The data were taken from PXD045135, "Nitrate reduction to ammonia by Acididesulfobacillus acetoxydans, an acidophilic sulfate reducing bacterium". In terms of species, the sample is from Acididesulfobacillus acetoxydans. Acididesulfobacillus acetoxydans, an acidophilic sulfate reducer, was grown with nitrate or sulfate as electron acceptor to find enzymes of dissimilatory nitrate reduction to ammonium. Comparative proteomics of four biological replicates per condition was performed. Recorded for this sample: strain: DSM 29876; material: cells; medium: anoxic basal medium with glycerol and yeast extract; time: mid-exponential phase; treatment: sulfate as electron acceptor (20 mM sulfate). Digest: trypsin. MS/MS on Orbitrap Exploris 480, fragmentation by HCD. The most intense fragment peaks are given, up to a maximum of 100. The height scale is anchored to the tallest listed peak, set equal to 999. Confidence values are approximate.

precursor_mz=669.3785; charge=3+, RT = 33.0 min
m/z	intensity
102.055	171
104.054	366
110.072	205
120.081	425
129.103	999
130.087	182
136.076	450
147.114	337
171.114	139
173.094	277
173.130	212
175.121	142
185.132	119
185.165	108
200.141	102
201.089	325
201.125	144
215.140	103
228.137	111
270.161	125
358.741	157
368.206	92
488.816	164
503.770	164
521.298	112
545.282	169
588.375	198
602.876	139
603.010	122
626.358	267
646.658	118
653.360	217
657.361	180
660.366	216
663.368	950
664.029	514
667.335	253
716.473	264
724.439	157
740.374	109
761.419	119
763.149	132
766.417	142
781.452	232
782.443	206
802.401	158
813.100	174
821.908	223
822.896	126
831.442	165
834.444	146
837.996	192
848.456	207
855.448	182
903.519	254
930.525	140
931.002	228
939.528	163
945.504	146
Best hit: EAMLNKDVEFIKELAKK (confident, 99%)
PTMs: none | Theoretical neutral mass: 2005.0918 Da | Precursor error: +10.9 ppm | Bond coverage: 10 of 16 | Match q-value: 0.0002 | Protein's organism: Acididesulfobacillus acetoxydans
Fragment assignments:
| m/z | ion |
|---|---|
| 147.114 | y1 |
| 588.375 | y5 |
| 716.473 | y6 |
| 358.741 | y6 2+ |
| 488.816 | y8 2+ |
| 602.876 | y10 2+ |
| 724.439 | y12 2+ |
| 781.452 | y13 2+ |
| 837.996 | y14 2+ |
| 903.519 | y15 2+ |
| 626.358 | y16 3+ |
| 201.089 | b2 |
| 129.103 | y1-H2O |
| 130.087 | y1-NH3 |
| 930.525 | y16-NH3 2+ |
| 102.055 | a1 |
| 173.094 | a2 |
| 663.368 | precursor-H2O 3+ |
| 104.054 | immonium M |
| 120.081 | immonium F |